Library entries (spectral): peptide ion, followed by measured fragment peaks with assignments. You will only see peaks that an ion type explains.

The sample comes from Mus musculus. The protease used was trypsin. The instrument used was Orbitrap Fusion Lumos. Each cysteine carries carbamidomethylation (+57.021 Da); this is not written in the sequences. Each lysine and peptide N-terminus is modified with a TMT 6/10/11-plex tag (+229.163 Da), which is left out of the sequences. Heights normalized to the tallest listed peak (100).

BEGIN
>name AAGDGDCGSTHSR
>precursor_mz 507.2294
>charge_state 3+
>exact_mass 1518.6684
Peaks
110.071; 96 <imm. H> / 112.087; 8 <imm. R-NH3> / 133.043; 38 <imm. C(cam)> / 175.119; 48 <y1> /
200.108; 16 <y3 2+> / 230.170; 100 <tag ion> / 262.151; 39 <y2> / 273.212; 25 <a1> /
301.207; 35 <b1> / 372.244; 38 <b2> / 382.183; 17 <y3-NH3> / 399.210; 35 <y3> /
429.265; 46 <b3> / 500.257; 45 <y4> / 544.293; 89 <b4> / 587.289; 38 <y5> /
601.314; 63 <b5> / 626.301; 16 <y6-H2O> / 644.310; 56 <y6> / 716.341; 77 <b6> /
804.340; 22 <y7>
END
Estimated probability: 0.99

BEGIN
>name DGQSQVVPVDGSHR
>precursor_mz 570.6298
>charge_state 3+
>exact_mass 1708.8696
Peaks
101.071; 3 <imm. Q> / 110.071; 6 <imm. H> / 158.092; 3 <y1-NH3> / 169.133; 13 <int(VP-CO)> /
175.118; 28 <y1> / 197.128; 3 <int(VP)> / 198.087; 4 <int(QS-H2O)> / 216.097; 5 <int(QS)> /
230.170; 25 <tag ion> / 295.150; 3 <y2-NH3> / 312.155; 2 <int(PVD)> / 312.177; 3 <y2> /
317.203; 2 <a1> / 345.196; 4 <b1> / 384.193; 10 <y7 2+> / 402.217; 12 <b2> /
438.218; 2 <y4-H2O> / 439.204; 6 <y4-NH3> / 456.206; 3 <int(PVDGS)> / 456.230; 52 <y4> /
502.281; 5 <a3> / 530.276; 46 <b3> / 554.229; 6 <y5-NH3> / 589.314; 5 <a4> /
599.298; 13 <b4-H2O> / 617.308; 21 <b4> / 670.326; 13 <y6> / 717.372; 24 <a5> /
727.356; 12 <b5-H2O> / 745.367; 91 <b5> / 749.368; 4 <y7-H2O> / 767.378; 100 <y7> /
816.441; 12 <a6> / 844.434; 39 <b6> / 866.446; 14 <y8> / 943.502; 8 <b7> /
965.511; 5 <y9> / 1139.625; 13 <b9>
END
Estimated probability: 0.99

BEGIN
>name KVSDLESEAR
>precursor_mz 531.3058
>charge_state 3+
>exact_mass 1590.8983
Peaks
102.055; 5 <imm. E> / 112.087; 5 <imm. R-NH3> / 158.092; 18 <y1-NH3> / 175.119; 36 <y1> /
189.087; 2 <int(ES-CO)> / 199.071; 3 <int(ES-H2O)> / 217.082; 6 <int(ES)> / 229.129; 11 <y2-NH3> /
230.170; 40 <tag ion> / 243.134; 2 <int(LE)> / 246.156; 88 <y2> / 302.134; 2 <int(VSD)> /
316.149; 2 <int(SDL)> / 375.199; 2 <y3> / 435.775; 2 <b4-H2O 2+> / 444.219; 2 <y4-H2O> /
462.230; 21 <y4> / 525.303; 4 <prec-H2O 3+> / 559.432; 21 <a1> / 573.262; 2 <y5-H2O> /
587.427; 21 <b1> / 591.273; 6 <y5> / 658.501; 13 <a2> / 686.495; 9 <b2> /
704.357; 31 <y6> / 745.534; 3 <a3> / 773.527; 7 <b3> / 819.384; 7 <y7> /
888.555; 100 <b4> / 906.418; 15 <y8> / 973.643; 2 <a5> / 1001.640; 18 <b5> /
1005.484; 11 <y9> / 1102.685; 14 <a6> / 1130.681; 42 <b6> / 1189.719; 6 <a7> /
1199.703; 16 <b7-H2O> / 1217.714; 23 <b7> / 1318.761; 9 <a8> / 1328.747; 7 <b8-H2O> /
1346.756; 20 <b8>
END
Estimated probability: 0.99

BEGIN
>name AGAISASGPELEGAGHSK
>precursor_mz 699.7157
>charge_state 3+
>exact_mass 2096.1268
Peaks
110.071; 22 <imm. H> / 155.081; 15 <int(GP)> / 167.093; 8 <int(GH-CO)> / 195.087; 10 <int(GH)> /
199.107; 14 <int(PE-CO)> / 227.102; 39 <int(PE)> / 230.170; 64 <tag ion> / 242.112; 5 <int(SGP)> /
273.211; 7 <a1> / 284.124; 20 <int(GPE)> / 291.681; 12 <y3-H2O 2+> / 300.155; 5 <int(LEG)> /
320.192; 5 <y4-H2O 2+> / 340.185; 8 <int(PEL)> / 358.229; 8 <b2> / 364.715; 5 <y5 2+> /
371.156; 6 <int(SGPE)> / 376.275; 42 <y1> / 401.271; 11 <a3> / 429.265; 46 <b3> /
445.297; 6 <y2-H2O> / 457.748; 8 <y7 2+> / 463.307; 100 <y2> / 514.291; 10 <y8 2+> /
514.355; 12 <a4> / 542.349; 46 <b4> / 600.366; 44 <y3> / 611.371; 20 <b5-H2O> /
629.382; 53 <b5> / 657.387; 67 <y4> / 682.408; 18 <b6-H2O> / 694.046; 10 <prec-NH3 3+> /
728.424; 13 <y5> / 769.441; 12 <b7-H2O> / 785.446; 72 <y6> / 826.461; 18 <b8-H2O> /
844.472; 65 <b8> / 896.478; 27 <y7-H2O> / 914.488; 22 <y7> / 1027.572; 10 <y8> /
1042.570; 12 <a10> / 1070.568; 32 <b10> / 1183.648; 6 <b11> / 1497.786; 5 <b15>
END
Estimated probability: 0.99